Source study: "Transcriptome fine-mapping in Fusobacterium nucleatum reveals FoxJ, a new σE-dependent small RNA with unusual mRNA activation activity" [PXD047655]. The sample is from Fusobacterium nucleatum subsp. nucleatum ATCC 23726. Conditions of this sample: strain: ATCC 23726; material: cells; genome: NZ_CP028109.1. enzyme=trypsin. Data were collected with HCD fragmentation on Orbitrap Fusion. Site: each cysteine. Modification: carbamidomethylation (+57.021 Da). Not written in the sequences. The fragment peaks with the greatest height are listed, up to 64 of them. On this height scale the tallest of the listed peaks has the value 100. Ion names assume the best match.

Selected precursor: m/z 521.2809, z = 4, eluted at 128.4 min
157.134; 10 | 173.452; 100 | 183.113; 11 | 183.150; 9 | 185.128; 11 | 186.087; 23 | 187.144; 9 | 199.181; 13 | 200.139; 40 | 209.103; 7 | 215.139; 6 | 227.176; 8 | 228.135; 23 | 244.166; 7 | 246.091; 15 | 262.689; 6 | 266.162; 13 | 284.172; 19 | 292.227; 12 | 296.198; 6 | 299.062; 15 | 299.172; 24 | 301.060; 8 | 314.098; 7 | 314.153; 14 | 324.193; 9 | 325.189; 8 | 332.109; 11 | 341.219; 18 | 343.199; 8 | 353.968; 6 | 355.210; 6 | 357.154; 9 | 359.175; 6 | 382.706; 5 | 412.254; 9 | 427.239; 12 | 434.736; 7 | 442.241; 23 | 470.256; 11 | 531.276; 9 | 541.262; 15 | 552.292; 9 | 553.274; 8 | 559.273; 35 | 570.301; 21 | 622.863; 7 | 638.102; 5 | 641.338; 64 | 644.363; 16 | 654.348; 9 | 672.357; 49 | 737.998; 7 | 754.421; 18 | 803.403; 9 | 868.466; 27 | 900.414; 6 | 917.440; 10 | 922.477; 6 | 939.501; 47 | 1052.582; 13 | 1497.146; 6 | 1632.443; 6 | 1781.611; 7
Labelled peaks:
- int(LA-CO), 157.134
- int(LA), 185.128
- int(AN), 186.087
- int(LL-CO), 199.181
- int(NL-CO), 200.139
- int(AH), 209.103
- int(LL), 227.176
- int(NL), 228.135
- int(MN), 246.091
- y2-H2O, 266.162
- y2, 284.172
- int(LAN), 299.172
- int(DSE-H2O), 314.098
- b3-H2O, 325.189
- int(DSE), 332.109
- int(NLL), 341.219
- b3, 343.199
- y3, 355.210
- int(IMN), 359.175
- int(NLLA), 412.254
- y12(3+), 427.239
- y8(2+), 434.736
- y4, 442.241
- y9(2+), 470.256
- a5, 531.276
- b5-H2O, 541.262
- y5-H2O, 552.292
- y5-NH3, 553.274
- b5, 559.273
- y5, 570.301
- y6, 641.338
- a6, 644.363
- b6-H2O, 654.348
- b6, 672.357
- y7, 754.421
- b7, 803.403
- y8, 868.466
- b8-NH3, 900.414
- b8, 917.440
- y9-NH3, 922.477
- y9, 939.501
- y10, 1052.582
Call: KVDSEIMNLLANIAQSAHK
P(correct): 99%
Modified residues: none
Theoretical neutral mass: 2081.0939 Da
Precursor mass error: +0.3 ppm
Intensity explained: 72%
Backbone bonds with an ion: 14 of 18
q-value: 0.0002
From protein: Adenylosuccinate lyase (purB, D5RBX9)
Position in protein: 239-257
Protein's organism: Fusobacterium nucleatum
Observed mass: 2081.094 Da
Stretches of unproven order: K1-D3, S4-E5, H18-K19